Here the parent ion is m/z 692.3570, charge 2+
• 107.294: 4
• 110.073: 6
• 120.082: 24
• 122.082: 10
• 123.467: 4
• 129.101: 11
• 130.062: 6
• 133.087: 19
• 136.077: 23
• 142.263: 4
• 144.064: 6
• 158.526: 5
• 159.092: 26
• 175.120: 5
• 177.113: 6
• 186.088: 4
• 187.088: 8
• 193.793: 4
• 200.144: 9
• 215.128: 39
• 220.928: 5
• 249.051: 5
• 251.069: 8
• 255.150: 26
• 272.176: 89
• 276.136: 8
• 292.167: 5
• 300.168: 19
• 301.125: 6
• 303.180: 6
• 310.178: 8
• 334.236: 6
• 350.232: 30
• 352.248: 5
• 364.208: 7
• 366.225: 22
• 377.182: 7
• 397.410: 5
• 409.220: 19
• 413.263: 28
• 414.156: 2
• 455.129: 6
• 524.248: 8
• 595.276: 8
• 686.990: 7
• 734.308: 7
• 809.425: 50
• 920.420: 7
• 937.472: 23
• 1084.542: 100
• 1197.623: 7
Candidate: WIFQTIADSFR
Chance of being right: 0.99
Mods: none; Calculated mass: 1382.6983 Da; Error: +0.8 ppm; Explained intensity: 51%; Bond coverage: 8 of 10; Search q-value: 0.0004; Observed mass: 1382.699 Da; Order not shown by the fragments: T5-I6, S9-F10
Peak identities:
• 107.294: 4 [unassigned]
• 110.073: 6 [unassigned]
• 120.082: 24 [imm. F]
• 122.082: 10 [unassigned]
• 123.467: 4 [unassigned]
• 129.101: 11 [unassigned]
• 130.062: 6 [unassigned]
• 133.087: 19 [unassigned]
• 136.077: 23 [unassigned]
• 142.263: 4 [unassigned]
• 144.064: 6 [unassigned]
• 158.526: 5 [unassigned]
• 159.092: 26 [imm. W]
• 175.120: 5 [y1]
• 177.113: 6 [unassigned]
• 186.088: 4 [unassigned]
• 187.088: 8 [unassigned]
• 193.793: 4 [unassigned]
• 200.144: 9 [unassigned]
• 215.128: 39 [unassigned]
• 220.928: 5 [unassigned]
• 249.051: 5 [unassigned]
• 251.069: 8 [unassigned]
• 255.150: 26 [unassigned]
• 272.176: 89 [a2]
• 276.136: 8 [FQ internal]
• 292.167: 5 [unassigned]
• 300.168: 19 [b2]
• 301.125: 6 [unassigned]
• 303.180: 6 [unassigned]
• 310.178: 8 [unassigned]
• 334.236: 6 [unassigned]
• 350.232: 30 [unassigned]
• 352.248: 5 [unassigned]
• 364.208: 7 [unassigned]
• 366.225: 22 [unassigned]
• 377.182: 7 [FQT internal]
• 397.410: 5 [unassigned]
• 409.220: 19 [y3]
• 413.263: 28 [unassigned]
• 414.156: 2 [unassigned]
• 455.129: 6 [unassigned]
• 524.248: 8 [y4]
• 595.276: 8 [y5]
• 686.990: 7 [unassigned]
• 734.308: 7 [unassigned]
• 809.425: 50 [y7]
• 920.420: 7 [unassigned]
• 937.472: 23 [y8]
• 1084.542: 100 [y9]
• 1197.623: 7 [y10]

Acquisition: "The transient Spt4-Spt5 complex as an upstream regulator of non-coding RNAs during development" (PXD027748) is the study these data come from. The material is from Paramecium tetraurelia. The sample was digested using trypsin. The peptides were measured on Q Exactive.